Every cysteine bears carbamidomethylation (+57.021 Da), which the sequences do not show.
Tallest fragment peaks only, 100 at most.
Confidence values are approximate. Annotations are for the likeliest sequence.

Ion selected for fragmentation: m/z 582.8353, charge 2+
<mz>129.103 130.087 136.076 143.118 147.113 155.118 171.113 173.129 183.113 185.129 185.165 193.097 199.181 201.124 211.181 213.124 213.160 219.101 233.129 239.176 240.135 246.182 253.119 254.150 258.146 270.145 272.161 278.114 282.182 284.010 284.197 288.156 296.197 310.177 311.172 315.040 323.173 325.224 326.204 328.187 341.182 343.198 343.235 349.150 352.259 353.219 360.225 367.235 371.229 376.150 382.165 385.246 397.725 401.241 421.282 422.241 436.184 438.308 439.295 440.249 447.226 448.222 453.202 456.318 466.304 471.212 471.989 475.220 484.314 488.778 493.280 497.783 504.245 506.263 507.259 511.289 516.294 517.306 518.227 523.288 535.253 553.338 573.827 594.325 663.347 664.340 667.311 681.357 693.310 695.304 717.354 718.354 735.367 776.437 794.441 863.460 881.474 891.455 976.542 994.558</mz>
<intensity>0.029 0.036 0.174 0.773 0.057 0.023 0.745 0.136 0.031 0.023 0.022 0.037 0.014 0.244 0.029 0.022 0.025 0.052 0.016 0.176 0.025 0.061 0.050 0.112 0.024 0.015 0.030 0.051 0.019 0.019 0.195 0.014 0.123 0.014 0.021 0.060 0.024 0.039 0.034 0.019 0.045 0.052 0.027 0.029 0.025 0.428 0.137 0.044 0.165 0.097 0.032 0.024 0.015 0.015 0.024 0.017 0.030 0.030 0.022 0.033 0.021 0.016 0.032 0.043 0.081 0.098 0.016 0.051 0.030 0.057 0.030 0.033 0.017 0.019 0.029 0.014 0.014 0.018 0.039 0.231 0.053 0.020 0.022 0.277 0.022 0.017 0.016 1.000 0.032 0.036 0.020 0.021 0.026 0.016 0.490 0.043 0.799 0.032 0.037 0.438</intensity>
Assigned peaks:
129.10 → y1-H2O
130.09 → y1-NH3
136.08 → imm Y
143.12 → a2
147.11 → y1
171.11 → b2
173.13 → int. LS-CO
183.11 → int. LS-H2O
185.17 → int. VL-CO
201.12 → int. LS
213.16 → int. VL
246.18 → y2
254.15 → int. LSA-H2O
270.15 → int. SLS-H2O
272.16 → int. LSA
278.11 → int. YN
284.20 → b3
288.16 → int. SLS
341.18 → y6++
343.20 → y3-NH3
343.24 → a4
349.15 → int. AYN
353.22 → b4-H2O
360.23 → y3
371.23 → b4
397.73 → y7++
401.24 → int. LSLS
436.18 → int. SAYN
448.22 → int. AYNV
456.32 → a5
466.30 → b5-H2O
484.31 → b5
488.78 → y9-H2O++
497.78 → y9++
506.26 → y4-NH3
523.29 → y4
553.34 → b6-H2O
573.83 → parent-H2O++
594.33 → y5
663.35 → y6-H2O
681.36 → y6
776.44 → y7-H2O
794.44 → y7
863.46 → y8-H2O
881.47 → y8
976.54 → y9-H2O
994.56 → y9
Likeliest peptide: AVLSLSAYNVK - near certain, 99%
Chemical formula: C53H89N13O16; Theoretical neutral mass: 1163.6550 Da; Precursor mass error: +0.9 ppm; Cleavages seen: 9 of 10; From protein: Cerebral cavernous malformations 2 protein (CCM2, Q9BSQ5); Precursor neutral mass: 1163.656 Da

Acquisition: Species of origin: Homo sapiens. Fragmentation was done with HCD.